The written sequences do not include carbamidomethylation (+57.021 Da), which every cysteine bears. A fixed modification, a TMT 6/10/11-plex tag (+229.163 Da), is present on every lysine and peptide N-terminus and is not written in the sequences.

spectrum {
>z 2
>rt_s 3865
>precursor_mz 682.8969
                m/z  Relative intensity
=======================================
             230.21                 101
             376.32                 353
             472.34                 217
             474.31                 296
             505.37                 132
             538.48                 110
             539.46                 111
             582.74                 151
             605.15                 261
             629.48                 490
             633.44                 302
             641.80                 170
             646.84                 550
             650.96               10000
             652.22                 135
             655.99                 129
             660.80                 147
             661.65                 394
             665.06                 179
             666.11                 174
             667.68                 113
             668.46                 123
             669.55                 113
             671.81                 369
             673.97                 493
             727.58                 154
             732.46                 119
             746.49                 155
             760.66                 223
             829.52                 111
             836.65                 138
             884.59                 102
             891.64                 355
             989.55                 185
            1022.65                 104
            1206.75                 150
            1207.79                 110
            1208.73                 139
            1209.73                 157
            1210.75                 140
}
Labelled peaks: {"y1": 376.32, "y2": 505.37, "y4": 633.44, "b2": 472.34, "b4": 732.46, "b7": 989.55, "prec-H2O++": 673.97}
Likeliest peptide: LEM[Oxidation]LGAEK [good]; LEM[Oxidation]QIEK [speculative]
The fragments do not clearly separate these candidates.
Elemental formula: C54[13C]8H107N11[15N]2O18S; Calculated monoisotopic mass: 1363.7787 Da; Error: +0.4 ppm; Explained intensity: 10%; Bond coverage: 4 of 7; Neutral mass: 1363.779 Da

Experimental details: Species of origin: Homo sapiens. Recorded for this sample: run type: fraction series; strain: Jurkat; material: cells; health: T-cell acute lymphoblastic leukemia cell line; time: 4 hours; tmt channels: vehicle (DMSO) x3, ALV1 1 µM, ALV2 1 µM; fraction: 17. Peptides were produced with trypsin as the protease. Instrument: Orbitrap Fusion Lumos, CID. Expect fragment mass errors of up to 0.5 m/z.